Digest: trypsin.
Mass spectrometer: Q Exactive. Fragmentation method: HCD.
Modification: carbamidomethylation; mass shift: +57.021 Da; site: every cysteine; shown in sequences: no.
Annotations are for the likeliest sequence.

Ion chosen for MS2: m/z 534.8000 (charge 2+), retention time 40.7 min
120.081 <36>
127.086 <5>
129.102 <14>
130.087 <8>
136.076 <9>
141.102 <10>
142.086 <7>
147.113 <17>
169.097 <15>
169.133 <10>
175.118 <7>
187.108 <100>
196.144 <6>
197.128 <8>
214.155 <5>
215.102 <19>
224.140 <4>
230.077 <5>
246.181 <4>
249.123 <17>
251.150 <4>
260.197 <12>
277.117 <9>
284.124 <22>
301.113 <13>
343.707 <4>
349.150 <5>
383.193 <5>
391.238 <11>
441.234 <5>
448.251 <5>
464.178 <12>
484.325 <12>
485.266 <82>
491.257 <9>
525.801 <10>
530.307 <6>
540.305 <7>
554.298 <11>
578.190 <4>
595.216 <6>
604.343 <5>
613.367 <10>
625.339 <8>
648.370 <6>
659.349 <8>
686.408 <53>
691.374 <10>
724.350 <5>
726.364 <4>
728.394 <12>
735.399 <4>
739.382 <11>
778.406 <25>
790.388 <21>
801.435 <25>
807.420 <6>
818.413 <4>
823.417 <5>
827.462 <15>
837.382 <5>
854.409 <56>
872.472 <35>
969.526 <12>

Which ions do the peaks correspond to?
{"y9^2": 485.27, "y6": 686.41, "y8": 872.47, "y7": 801.44, "int(PAD)": 284.12, "y1": 147.11, "y1-H2O": 129.10, "y9": 969.53, "a2": 169.13, "y1-NH3": 130.09, "b2": 197.13, "int(PETLV)": 540.31, "b8": 823.42, "b4": 383.19, "int(PETL)": 441.23, "y2": 246.18, "y6^2": 343.71}

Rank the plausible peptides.
VPADPETLVK
ID confidence: 99%
Not ruled out: none found

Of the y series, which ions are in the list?
y1, y2, y6, y7, y8 and y9.

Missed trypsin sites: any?
The peptide contains none.

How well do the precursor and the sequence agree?
A theoretical m/z of 534.8004 puts the error at -0.8 ppm.